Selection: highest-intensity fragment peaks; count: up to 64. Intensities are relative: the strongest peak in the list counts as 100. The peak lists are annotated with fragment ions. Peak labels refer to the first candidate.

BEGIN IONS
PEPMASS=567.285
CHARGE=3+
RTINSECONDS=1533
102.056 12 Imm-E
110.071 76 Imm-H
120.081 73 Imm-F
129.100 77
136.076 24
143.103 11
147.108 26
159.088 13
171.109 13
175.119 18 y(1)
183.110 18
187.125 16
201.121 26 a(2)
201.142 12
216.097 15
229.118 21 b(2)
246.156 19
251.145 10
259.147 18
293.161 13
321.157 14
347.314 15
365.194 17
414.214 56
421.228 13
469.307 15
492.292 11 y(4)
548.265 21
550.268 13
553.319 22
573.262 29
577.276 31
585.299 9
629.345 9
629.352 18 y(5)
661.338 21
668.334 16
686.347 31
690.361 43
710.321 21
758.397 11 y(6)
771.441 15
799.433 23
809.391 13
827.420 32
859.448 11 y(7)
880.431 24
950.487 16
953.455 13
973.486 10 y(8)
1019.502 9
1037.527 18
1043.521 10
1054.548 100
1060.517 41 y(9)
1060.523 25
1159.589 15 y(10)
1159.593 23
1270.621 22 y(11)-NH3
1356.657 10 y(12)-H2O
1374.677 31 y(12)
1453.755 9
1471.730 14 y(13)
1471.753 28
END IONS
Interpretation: IDPSQVSNTEHAVFR, probability 99%
Elemental formula: C73H114N22O25 | Intensity explained: 29% | Precursor neutral mass: 1698.833 Da

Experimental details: Digestion of the proteins employed trypsin.